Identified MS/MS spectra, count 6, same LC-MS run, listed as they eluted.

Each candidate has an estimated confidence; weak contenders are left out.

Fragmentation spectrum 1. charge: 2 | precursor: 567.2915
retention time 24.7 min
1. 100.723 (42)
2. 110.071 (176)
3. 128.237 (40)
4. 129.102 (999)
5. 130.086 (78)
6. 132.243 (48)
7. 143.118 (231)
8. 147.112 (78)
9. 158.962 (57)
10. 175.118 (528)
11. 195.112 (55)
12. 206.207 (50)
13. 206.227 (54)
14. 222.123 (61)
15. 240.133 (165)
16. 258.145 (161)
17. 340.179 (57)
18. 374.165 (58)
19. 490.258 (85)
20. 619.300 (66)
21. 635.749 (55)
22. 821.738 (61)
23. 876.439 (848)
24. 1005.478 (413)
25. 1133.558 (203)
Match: KESGLEVTDR
Confidence: 0.99
Not ruled out: none
Source protein: Isoleucine--tRNA ligase (ileS, A0AA87NP28)
Position in protein: 1031-1040
Annotation: 175.118 = y1, 240.133 = b2-H2O, 258.145 = b2, 374.165 = y3-NH3, 490.258 = y4, 619.300 = y5, 876.439 = y8, 1005.478 = y9

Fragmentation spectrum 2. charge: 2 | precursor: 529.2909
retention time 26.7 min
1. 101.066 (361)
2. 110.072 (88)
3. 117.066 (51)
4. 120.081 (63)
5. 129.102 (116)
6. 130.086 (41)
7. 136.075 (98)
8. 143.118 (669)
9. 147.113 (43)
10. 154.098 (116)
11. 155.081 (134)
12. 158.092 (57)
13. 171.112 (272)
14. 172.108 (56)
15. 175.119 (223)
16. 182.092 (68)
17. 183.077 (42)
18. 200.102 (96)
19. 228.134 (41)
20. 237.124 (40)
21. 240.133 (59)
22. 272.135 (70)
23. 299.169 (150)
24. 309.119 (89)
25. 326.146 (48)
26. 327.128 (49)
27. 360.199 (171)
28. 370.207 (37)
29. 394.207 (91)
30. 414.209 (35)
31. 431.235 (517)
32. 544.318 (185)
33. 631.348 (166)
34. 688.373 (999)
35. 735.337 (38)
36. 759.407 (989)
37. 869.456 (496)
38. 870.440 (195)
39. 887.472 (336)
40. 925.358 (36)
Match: AVQAGSIAANR
Confidence: 0.99
Not ruled out: none
Source protein: S-adenosyl-l-methionine hydroxide adenosyltransferase C-terminal domain-containing protein (HMPREF9195_00383, A0AA87TH62)
Position in protein: 166-176
Annotation: 143.118 = a2, 158.092 = y1-NH3, 171.112 = b2, 172.108 = internal-QA-CO, 175.119 = y1, 200.102 = internal-QA, 228.134 = internal-VQ, 272.135 = y2-NH3, 299.169 = b3, 360.199 = y3, 370.207 = b4, 414.209 = y4-NH3, 431.235 = y4, 544.318 = y5, 631.348 = y6, 688.373 = y7, 759.407 = y8, 869.456 = y9-H2O, 870.440 = y9-NH3, 887.472 = y9

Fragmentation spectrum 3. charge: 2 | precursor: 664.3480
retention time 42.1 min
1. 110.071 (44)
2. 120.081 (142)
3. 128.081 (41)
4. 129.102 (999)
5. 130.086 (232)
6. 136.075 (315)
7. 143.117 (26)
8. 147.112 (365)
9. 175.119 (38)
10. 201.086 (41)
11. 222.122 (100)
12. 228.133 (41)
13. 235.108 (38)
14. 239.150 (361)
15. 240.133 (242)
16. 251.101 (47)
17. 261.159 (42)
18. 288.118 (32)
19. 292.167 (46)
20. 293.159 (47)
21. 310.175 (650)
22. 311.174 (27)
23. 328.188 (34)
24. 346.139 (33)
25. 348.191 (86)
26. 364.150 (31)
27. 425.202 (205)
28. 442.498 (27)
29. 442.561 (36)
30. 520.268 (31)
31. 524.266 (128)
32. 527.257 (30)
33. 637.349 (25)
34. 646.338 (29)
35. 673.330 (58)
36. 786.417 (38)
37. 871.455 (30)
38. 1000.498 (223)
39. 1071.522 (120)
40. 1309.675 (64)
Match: QKAESFLVDYK
Confidence: 0.99
Not ruled out: none
Source protein: Uncharacterized protein (HMPREF9195_00673, A0AA87NUT8)
Position in protein: 49-59
Annotation: 120.081 = imm. F, 129.102 = y1-H2O, 130.086 = y1-NH3, 136.075 = imm. Y, 147.112 = y1, 201.086 = internal-AE, 235.108 = internal-SF, 239.150 = b2-H2O, 240.133 = b2-NH3, 261.159 = internal-FL, 288.118 = internal-AES, 292.167 = y2-H2O, 310.175 = y2, 311.174 = b3-NH3, 328.188 = internal-LVD, 346.139 = internal-ESF-H2O, 348.191 = internal-SFL, 364.150 = internal-ESF, 425.202 = y3, 524.266 = y4, 527.257 = y9-H2O++, 637.349 = y5, 673.330 = b6-H2O, 786.417 = b7-H2O, 871.455 = y7, 1000.498 = y8, 1071.522 = y9

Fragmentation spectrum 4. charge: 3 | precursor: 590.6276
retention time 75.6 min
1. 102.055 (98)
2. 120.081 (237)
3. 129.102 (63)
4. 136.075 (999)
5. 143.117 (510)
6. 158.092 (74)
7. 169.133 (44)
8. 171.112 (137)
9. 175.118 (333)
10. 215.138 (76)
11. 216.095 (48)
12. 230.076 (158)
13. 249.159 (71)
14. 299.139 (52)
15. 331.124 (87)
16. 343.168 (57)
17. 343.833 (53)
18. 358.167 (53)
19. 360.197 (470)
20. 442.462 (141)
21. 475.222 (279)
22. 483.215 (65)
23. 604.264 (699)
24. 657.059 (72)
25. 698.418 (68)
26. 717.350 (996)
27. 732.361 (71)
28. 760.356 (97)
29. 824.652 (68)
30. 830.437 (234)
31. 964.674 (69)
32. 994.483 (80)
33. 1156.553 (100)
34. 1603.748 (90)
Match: GLDNTIYYILEDNAR
Confidence: 0.99
Not ruled out: none
Source protein: Glycogen debranching enzyme GlgX (HMPREF9195_00354, A0AA87NNB1)
Position in protein: 351-365
Annotation: 102.055 = imm. E, 136.075 = imm. Y, 143.117 = a2, 158.092 = y1-NH3, 171.112 = b2, 175.118 = y1, 215.138 = internal-TI, 216.095 = internal-NT, 230.076 = internal-DN, 331.124 = internal-DNT, 343.168 = y3-NH3, 360.197 = y3, 475.222 = y4, 483.215 = b5-H2O, 604.264 = y5, 717.350 = y6, 760.356 = b7-NH3, 830.437 = y7, 1156.553 = y9

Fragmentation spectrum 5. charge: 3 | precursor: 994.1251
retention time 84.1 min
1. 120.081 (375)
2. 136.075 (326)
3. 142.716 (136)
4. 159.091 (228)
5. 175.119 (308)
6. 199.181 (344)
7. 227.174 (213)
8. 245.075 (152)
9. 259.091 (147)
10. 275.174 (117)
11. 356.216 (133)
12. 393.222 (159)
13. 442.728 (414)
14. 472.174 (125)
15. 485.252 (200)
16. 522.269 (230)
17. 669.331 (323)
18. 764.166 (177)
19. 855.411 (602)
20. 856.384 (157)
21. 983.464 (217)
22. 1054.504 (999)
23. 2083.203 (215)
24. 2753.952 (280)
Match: LLEELNTFQYDENSTEAQWFEAFR
Confidence: 0.90
Not ruled out: none
Source protein: Uncharacterized protein (HMPREF9195_02078, A0AA87NQD6)
Position in protein: 48-71
Annotation: 120.081 = imm. F, 136.075 = imm. Y, 159.091 = imm. W, 175.119 = y1, 199.181 = a2, 227.174 = b2, 245.075 = internal-DE, 259.091 = internal-EE, 356.216 = b3, 393.222 = y3, 485.252 = b4, 522.269 = y4, 669.331 = y5, 855.411 = y6, 983.464 = y7, 1054.504 = y8

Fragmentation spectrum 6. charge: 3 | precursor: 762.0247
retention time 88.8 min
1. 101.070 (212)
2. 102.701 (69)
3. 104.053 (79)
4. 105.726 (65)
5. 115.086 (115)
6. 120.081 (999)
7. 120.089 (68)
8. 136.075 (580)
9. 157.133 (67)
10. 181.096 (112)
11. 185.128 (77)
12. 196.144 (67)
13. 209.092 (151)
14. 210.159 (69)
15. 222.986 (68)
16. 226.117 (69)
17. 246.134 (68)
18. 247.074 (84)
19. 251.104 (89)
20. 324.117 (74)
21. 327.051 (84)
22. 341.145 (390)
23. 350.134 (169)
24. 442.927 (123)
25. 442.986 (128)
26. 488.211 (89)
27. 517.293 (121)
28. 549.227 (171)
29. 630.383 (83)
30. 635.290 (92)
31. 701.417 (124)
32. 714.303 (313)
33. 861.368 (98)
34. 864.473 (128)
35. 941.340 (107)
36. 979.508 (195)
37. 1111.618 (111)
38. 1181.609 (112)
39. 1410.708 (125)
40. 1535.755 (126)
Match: EPPQDFFNQAMDYAIEQIK
Confidence: 0.90
Not ruled out: none
Source protein: Malate dehydrogenase (Oxaloacetate-decarboxylating) (HMPREF9195_00503, A0AA87NTG2)
Position in protein: 476-494
Annotation: 101.070 = imm. Q, 104.053 = imm. M, 120.081 = imm. F, 136.075 = imm. Y, 157.133 = internal-AI-CO, 185.128 = internal-AI, 209.092 = b2-H2O, 226.117 = internal-PQ, 247.074 = internal-MD, 341.145 = internal-PQD, 350.134 = internal-DYA, 488.211 = internal-PQDF, 517.293 = y4, 549.227 = b5-H2O, 630.383 = y5, 701.417 = y6, 714.303 = b6, 861.368 = b7, 864.473 = y7, 979.508 = y8, 1181.609 = y10

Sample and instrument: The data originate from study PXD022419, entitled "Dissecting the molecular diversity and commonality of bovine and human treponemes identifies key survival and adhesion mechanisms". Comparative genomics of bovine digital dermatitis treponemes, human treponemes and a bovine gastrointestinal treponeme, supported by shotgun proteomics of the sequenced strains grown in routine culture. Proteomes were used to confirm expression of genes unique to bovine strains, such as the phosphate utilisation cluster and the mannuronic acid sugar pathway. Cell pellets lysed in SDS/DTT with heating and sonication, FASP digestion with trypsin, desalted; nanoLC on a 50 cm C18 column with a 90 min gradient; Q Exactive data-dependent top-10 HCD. Sample conditions: material: cell pellet. Peptides were generated by digestion with trypsin. MS instrument: Q Exactive.